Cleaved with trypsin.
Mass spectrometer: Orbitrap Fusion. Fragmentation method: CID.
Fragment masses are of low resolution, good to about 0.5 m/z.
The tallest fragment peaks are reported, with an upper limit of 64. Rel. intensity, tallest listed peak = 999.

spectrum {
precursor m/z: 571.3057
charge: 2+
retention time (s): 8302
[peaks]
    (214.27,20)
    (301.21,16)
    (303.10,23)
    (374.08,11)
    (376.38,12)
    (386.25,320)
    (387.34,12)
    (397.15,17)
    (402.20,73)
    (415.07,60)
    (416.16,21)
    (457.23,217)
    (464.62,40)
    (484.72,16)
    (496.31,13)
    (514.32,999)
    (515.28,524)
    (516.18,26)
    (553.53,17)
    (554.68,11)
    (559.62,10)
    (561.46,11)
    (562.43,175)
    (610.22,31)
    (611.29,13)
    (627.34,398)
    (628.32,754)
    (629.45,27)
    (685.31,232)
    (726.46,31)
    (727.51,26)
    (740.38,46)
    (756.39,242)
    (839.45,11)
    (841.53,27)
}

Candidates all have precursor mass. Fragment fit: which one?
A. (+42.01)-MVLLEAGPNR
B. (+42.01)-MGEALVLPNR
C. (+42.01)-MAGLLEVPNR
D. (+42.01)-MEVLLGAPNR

Best fit: D

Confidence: 99%
Peak identities:
mz,ion
303.10,b2
386.25,y3
387.34,y3 iso1
402.20,b3
457.23,y4
514.32,y5
562.43,prec-18^2
627.34,y6
628.32,b5
629.45,b5 iso1
685.31,b6
740.38,y7
756.39,b7